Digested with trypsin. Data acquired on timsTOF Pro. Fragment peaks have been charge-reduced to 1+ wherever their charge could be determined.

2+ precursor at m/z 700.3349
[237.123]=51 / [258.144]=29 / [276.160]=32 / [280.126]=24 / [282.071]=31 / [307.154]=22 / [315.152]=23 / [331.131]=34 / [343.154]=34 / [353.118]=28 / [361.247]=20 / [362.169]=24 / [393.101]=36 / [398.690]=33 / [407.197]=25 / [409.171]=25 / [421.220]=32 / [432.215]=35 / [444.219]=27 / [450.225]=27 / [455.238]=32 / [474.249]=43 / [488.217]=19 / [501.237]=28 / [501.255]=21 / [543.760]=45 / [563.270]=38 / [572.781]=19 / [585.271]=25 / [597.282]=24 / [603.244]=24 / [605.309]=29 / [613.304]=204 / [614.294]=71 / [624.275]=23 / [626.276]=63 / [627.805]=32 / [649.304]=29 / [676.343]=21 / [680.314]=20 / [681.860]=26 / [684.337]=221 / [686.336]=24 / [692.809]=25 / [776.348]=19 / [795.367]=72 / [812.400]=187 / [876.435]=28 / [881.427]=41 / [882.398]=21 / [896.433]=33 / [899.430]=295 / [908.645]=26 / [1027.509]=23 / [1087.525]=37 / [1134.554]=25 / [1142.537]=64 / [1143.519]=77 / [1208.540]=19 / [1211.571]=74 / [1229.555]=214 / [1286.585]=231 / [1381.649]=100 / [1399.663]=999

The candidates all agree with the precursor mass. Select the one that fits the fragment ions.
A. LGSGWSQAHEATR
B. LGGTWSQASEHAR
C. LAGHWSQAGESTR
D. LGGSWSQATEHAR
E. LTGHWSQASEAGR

The peptide is LGSGWSQAHEATR (A).

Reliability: confident, 99%
Peak annotations: [(258.144, "b3"), (450.225, "y8²⁺"), (501.237, "b5"), (613.304, "y5"), (684.337, "y6"), (795.367, "y7-NH3"), (812.400, "y7"), (881.427, "y8-H2O"), (882.398, "y8-NH3"), (899.430, "y8"), (1142.537, "y10"), (1208.540, "b12-NH3"), (1211.571, "y11-H2O"), (1229.555, "y11"), (1286.585, "y12"), (1399.663, "precursor")]